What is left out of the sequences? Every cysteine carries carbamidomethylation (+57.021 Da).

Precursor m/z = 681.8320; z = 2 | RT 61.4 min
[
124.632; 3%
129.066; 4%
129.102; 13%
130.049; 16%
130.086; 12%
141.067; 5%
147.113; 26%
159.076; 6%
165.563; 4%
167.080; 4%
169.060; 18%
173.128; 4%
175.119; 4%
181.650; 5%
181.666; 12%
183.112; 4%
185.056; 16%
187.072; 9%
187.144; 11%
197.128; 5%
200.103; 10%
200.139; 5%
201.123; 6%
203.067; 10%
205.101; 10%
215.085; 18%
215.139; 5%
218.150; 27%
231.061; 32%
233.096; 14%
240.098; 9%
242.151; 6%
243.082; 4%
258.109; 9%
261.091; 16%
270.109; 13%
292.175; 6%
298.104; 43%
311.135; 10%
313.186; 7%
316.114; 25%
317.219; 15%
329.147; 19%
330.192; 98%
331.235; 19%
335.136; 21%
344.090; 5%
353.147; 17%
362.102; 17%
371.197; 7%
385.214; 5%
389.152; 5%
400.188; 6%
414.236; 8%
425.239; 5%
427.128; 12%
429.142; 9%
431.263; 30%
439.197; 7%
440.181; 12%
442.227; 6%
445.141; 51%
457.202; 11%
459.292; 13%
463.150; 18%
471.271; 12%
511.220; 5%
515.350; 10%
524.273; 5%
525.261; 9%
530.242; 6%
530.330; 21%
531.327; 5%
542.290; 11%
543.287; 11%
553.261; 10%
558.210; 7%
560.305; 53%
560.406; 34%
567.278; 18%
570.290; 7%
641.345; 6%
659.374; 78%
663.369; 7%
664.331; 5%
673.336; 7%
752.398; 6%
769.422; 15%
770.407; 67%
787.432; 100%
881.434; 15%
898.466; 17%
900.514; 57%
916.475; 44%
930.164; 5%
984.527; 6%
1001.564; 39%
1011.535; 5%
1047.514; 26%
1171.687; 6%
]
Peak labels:
147.113: y1
218.150: y2
331.235: y3
459.292: y4
530.330: y5
659.374: y6
330.192: y6++
787.432: y7
900.514: y8
1001.564: y9
231.061: b2
362.102: b3
463.150: b4
129.102: y1-H2O
130.086: y1-NH3
200.139: y2-H2O
201.123: y2-NH3
769.422: y7-H2O
770.407: y7-NH3
385.214: y7-H2O++
344.090: b3-H2O
445.141: b4-H2O
203.067: a2
187.144: internal TL-CO
197.128: internal TL-H2O
200.103: internal AQ
205.101: internal MT-CO
215.085: internal MT-H2O
215.139: internal TL
233.096: internal MT
240.098: internal QE-H2O
242.151: internal LQ
258.109: internal QE
311.135: internal QEA-H2O
313.186: internal AQI
329.147: internal QEA
442.227: internal LQEA
457.202: internal QEAQ
Best hit: DDMTLQEAQIAK
Confidence: confident
Runners-up: nothing close
Mods: none; Matched intensity: 55%; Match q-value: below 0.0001; Stretches of unproven order: none

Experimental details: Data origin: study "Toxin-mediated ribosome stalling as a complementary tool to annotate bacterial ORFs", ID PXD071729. Derived from Mycobacterium tuberculosis H37Rv. The digestion used trypsin. Instrument of acquisition: Orbitrap Eclipse.